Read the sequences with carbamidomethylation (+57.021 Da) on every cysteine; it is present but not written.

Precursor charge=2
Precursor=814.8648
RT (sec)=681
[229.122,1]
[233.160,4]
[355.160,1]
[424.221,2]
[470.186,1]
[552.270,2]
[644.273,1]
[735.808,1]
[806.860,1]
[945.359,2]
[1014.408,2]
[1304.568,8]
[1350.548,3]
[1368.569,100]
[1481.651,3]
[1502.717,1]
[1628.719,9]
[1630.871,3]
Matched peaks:
y4: 424.221
y5: 552.270
y9: 1014.408
y12: 1368.569
y13: 1481.651
y12-64: 1304.568
y12-18: 1350.548
a2: 233.160
prec: 1628.719
int PEQ: 355.160
int PEQD: 470.186
Candidate peptides:
#1 FIPEQDM[Oxidation]EAQGYGK: 90%
Modifications: oxidation on M7 | Formula: C71H105N17O25S | Precursor mass error: -2.3 ppm | Bonds covered: 5 of 13 | Neutral mass: 1627.715 Da | Residues whose order the peaks leave open: P3-Q5, D6-A9, G11-K14

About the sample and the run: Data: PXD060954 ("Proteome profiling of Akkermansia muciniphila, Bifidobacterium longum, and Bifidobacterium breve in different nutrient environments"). Origin (species): Akkermansia muciniphila ATCC BAA-835. Recorded for this sample: strain: ATCC BAA-835; treatment: monoculture; medium: BHI base medium; material: cell pellet; time: 24 h. Enzymatic digestion was performed using trypsin. Which instrument? timsTOF Pro.